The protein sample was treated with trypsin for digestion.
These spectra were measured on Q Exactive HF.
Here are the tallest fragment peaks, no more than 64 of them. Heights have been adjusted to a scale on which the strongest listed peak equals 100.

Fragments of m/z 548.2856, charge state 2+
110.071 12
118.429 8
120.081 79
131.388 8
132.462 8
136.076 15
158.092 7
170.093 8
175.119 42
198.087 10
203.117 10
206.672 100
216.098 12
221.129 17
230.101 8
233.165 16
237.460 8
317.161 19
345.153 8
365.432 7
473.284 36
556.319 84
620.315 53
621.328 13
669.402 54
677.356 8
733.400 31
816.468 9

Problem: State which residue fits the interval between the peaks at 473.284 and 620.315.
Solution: Taking the difference yields 147.031, in agreement with methionine (M) with oxidation, residue mass 147.035.

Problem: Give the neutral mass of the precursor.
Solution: The neutral mass is 1094.557 Da, from (m/z − 1.00728) × 2.

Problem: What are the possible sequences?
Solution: GGTFIM[+15.9949]ANLR
Conf.: 99%

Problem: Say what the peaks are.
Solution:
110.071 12 ?
118.429 8 ?
120.081 79 imm F
131.388 8 ?
132.462 8 ?
136.076 15 ?
158.092 7 y1-NH3
170.093 8 ?
175.119 42 y1
198.087 10 b3-H2O
203.117 10 ?
206.672 100 ?
216.098 12 b3
221.129 17 ?
230.101 8 ?
233.165 16 ?
237.460 8 ?
317.161 19 ?
345.153 8 b4-H2O
365.432 7 ?
473.284 36 y4
556.319 84 y5-CH4SO
620.315 53 y5
621.328 13 ?
669.402 54 y6-CH4SO
677.356 8 ?
733.400 31 y6
816.468 9 y7-CH4SO

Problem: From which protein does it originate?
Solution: prolyl oligopeptidase (PF0825, Q8U2K9), residues 423 to 432.